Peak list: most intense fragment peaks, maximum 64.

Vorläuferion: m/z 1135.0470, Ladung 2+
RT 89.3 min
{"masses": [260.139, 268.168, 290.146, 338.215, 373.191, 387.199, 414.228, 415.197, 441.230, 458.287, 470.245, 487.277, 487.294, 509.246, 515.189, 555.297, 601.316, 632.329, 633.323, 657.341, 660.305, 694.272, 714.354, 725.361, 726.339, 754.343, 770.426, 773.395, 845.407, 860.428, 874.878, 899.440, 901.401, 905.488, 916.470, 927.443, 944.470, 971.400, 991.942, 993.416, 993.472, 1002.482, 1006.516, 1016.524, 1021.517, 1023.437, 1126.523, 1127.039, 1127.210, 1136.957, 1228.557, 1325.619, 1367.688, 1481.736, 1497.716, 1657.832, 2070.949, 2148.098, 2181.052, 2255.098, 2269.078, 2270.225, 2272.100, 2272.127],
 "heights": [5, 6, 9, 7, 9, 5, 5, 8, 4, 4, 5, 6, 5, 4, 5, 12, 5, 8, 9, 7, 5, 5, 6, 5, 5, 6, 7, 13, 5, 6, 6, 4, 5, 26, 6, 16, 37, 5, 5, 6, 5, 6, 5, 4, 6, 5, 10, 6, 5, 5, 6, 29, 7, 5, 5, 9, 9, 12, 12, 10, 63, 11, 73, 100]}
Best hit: VVC[+71.0371]IC[+71.0371]LGNPPETFTWEYR (90%)
Error: +3.8 ppm; Bonds covered: 7 of 17; From protein: Bleomycin hydrolase (BLMH, Q13867); Observed mass: 2268.079 Da; Order not fixed by the main ion series: I4-L6, G7-N8, P10-E11, T12-F13, T14-R18
Matched peaks: 754.343 [y_5]; 1002.482 [y_7]; 1228.557 [y_9]; 1325.619 [y_10]; 2070.949 [y_16]; 373.191 [b_3]; 773.395 [b_6]; 944.470 [b_8]; 927.443 [b_8-NH3]; 1497.716 [b_13-H2O]; 916.470 [a_8]; 1126.523 [prec-NH3 2+]; 2269.078 [prec]

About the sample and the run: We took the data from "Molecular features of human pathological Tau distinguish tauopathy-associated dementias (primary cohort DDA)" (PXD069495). Material from Homo sapiens was analysed. Recorded for this sample: material: cerebral cortex; clinical group: chronic traumatic encephalopathy; extract: sarkosyl-insoluble fraction. Proteins were proteolysed with trypsin. Spectrometer: timsTOF Pro.